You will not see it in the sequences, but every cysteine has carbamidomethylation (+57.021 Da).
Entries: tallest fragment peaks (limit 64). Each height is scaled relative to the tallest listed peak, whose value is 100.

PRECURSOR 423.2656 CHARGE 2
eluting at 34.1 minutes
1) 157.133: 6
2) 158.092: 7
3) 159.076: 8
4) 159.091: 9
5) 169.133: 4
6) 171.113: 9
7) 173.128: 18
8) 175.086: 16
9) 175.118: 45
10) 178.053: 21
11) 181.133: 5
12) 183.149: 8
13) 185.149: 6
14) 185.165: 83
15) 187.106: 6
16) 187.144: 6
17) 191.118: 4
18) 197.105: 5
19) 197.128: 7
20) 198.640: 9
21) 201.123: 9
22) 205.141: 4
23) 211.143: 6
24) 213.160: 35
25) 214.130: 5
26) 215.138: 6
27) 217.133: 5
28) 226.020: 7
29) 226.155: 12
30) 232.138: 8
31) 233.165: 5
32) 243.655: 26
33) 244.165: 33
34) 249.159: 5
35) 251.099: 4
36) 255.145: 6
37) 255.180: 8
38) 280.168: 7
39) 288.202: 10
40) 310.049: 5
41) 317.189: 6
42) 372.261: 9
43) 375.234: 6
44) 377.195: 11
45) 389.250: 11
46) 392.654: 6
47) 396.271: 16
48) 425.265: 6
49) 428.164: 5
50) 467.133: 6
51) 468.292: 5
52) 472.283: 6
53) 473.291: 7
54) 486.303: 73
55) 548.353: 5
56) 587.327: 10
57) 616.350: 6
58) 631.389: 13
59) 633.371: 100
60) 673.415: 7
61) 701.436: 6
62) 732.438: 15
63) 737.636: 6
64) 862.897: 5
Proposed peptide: LVFPTLR
Confidence: almost certain, 99%
PTMs: none
Formula: C41H68N10O9
Matched intensity: 53%
Bond coverage: 6 of 6
Neutral mass: 844.517 Da
Peaks accounted for: 633.371 = y5 | 185.165 = a2 | 486.303 = y4 | 175.118 = y1 | 213.160 = b2 | 243.655 = y4^2+ | 732.438 = y6 | 389.250 = y3 | 288.202 = y2 | 197.128 = int TL-H2O | 158.092 = y1-NH3 | 215.138 = int TL | 317.189 = y5^2+ | 187.144 = int TL-CO | 616.350 = y5-NH3 | 468.292 = y4-H2O

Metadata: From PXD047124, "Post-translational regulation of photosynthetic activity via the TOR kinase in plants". The sample material stems from Nicotiana benthamiana. Recorded for this sample: material: leaf; treatment: biotin labelling; time: 30 min; extract: streptavidin enrichment of biotinylated proteins. Proteolysis was carried out with trypsin. Fragment spectra were generated by HCD and measured on Q Exactive.